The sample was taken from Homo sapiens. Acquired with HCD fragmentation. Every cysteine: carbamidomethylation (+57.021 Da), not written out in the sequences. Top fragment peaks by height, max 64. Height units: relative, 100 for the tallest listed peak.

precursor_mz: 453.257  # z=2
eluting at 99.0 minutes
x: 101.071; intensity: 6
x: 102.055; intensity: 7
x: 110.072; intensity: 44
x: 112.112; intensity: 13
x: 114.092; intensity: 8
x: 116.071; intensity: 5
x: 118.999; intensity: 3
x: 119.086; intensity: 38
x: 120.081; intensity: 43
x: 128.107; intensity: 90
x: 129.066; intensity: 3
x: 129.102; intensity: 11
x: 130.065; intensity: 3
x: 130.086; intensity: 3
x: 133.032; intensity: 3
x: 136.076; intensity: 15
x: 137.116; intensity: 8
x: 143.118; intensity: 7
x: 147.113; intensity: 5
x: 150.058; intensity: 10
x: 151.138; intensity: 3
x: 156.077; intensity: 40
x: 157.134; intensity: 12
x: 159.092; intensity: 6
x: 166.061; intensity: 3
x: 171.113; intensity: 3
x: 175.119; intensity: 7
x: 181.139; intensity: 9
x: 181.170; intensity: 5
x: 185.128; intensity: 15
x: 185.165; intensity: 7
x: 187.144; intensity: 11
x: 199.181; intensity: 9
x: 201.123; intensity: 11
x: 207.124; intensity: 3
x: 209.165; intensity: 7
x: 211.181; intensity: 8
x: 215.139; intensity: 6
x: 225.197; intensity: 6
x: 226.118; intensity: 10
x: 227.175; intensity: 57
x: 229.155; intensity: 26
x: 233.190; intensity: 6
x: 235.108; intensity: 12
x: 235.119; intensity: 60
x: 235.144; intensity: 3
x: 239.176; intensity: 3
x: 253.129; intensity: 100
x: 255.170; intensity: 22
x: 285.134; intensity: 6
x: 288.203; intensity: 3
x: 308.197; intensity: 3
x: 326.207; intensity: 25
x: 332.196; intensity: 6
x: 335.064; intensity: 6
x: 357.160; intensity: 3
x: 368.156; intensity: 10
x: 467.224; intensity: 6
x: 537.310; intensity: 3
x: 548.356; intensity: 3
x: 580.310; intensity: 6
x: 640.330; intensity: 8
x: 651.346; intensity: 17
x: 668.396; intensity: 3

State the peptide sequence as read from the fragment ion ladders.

Precursor record: m/z 453.257 | charge 2+ | neutral mass 904.499 Da.

Here is the y series, read from the C-terminus and starting from water plus a proton (19.018):
y1 156.077: +137.059 = H
y2 253.129: +97.052 = P
y3 368.156: +115.027 = D
y4 467.224: +99.068 = V
y5 580.310: +113.086 = L/I
y6 651.346: +71.036 = A
Difference between MH+ and the last y ion: 254.16 = an open gap

The b-ion series, read from the N-terminus, with a start of 1.007 (one proton):
b ion 255.170: +254.163 = an open gap
b ion 326.207: +71.037 = A

Sequence with mass gaps: <254.163>ALVDPH. Any L could be I.

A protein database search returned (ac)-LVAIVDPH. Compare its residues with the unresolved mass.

(ac)-LV weighs 254.163, for the gap of 254.163.
Its calculated mass is 904.502 Da, and the precursor gives 904.499.

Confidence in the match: secure, 99%
Fragment ions:
y2	253.129
a1	128.107
y2-H2O	235.119
a2	227.175
Imm-H	110.072
y1	156.077
b3	326.207
b2	255.170
y6	651.346
int(AI)	185.128
int(AI-CO)	157.134
y3	368.156
int(VA-CO)	143.118
y4	467.224
y5	580.310
int(VA)	171.113
b3-H2O	308.197